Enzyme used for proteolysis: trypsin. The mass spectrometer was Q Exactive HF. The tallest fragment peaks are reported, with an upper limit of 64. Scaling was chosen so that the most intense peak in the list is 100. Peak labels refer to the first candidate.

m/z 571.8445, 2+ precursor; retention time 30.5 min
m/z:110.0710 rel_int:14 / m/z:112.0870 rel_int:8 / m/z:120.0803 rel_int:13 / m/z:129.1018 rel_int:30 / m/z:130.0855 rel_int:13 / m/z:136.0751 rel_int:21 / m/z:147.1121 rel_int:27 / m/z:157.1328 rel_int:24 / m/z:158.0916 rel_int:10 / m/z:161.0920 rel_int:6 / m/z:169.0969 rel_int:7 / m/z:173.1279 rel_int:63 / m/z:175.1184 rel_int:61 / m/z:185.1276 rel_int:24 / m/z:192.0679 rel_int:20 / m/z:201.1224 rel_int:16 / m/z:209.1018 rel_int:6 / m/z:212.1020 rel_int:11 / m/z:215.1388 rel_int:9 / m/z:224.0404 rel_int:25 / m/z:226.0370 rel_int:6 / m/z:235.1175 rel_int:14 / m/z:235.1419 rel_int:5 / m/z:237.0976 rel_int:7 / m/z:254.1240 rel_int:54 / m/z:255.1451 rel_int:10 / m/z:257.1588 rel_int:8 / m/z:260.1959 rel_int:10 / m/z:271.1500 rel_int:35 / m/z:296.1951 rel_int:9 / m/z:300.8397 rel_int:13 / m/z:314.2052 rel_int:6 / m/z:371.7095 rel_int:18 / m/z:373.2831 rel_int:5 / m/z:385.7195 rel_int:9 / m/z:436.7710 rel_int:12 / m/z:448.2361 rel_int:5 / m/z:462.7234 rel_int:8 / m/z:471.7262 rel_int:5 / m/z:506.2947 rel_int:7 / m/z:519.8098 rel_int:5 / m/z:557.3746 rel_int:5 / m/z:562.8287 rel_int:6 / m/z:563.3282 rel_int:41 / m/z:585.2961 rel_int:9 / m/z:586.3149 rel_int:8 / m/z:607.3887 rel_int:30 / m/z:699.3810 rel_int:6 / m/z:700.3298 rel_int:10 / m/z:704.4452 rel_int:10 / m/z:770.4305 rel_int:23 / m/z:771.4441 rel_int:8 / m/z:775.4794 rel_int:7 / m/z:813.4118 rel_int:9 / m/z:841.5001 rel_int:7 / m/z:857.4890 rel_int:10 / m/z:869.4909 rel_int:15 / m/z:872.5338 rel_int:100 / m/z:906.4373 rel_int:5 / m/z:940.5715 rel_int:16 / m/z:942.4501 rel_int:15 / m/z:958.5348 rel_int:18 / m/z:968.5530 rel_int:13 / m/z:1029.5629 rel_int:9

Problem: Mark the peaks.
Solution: {"y1 +R": 175.12, "y5": 557.37, "y6 +F": 704.45, "y7 +A": 775.48, "y8 +P": 872.53, "y8^2+": 436.77, "b2 +NR": 271.15, "b5 +PAF": 586.31, "b6 +I": 699.38, "b7 +A": 770.43, "b7^2+": 385.72, "b8 +V": 869.49, "b9 +V": 968.55, "y1-NH3": 158.09, "y2-NH3": 257.16, "b2-NH3": 254.12, "a8": 841.50, "a9": 940.57, "precursor-H2O^2+": 562.83, "precursor-NH3^2+": 563.33, "internal-PA": 169.10, "imm R-NH3": 112.09, "imm F": 120.08}

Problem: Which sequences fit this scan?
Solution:
  NRPAFIAVVR	0.99
Probable second peptide in the scan: IATSYPHLLK (2+), giving y1 147.11, b2 185.13, y2 260.20, y5 607.39, y7 857.49, y8 958.53, y9 1029.56